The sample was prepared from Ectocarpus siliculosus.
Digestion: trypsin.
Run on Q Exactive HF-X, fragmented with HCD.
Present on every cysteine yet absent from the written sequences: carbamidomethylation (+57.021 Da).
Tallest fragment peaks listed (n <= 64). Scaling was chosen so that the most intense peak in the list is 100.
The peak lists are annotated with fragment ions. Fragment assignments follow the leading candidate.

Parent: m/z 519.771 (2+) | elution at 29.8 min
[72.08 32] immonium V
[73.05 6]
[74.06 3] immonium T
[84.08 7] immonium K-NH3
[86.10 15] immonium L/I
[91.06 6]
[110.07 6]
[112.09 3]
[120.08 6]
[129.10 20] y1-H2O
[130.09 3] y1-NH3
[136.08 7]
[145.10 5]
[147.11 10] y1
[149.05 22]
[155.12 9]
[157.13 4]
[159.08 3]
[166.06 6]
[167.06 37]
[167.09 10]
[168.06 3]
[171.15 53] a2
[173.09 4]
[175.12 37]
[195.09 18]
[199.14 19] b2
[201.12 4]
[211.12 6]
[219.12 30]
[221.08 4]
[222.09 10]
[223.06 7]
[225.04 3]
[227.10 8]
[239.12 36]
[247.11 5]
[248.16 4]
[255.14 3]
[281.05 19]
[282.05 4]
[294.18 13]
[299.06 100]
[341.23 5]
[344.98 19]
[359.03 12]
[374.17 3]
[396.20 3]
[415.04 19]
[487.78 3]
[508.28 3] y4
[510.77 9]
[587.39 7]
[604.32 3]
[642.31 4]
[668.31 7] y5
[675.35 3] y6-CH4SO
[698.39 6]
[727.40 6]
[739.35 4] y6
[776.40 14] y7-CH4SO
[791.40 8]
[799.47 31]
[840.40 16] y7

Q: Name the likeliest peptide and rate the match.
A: VVTACTM(ox)LK, 99%

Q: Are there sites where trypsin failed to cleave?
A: Zero.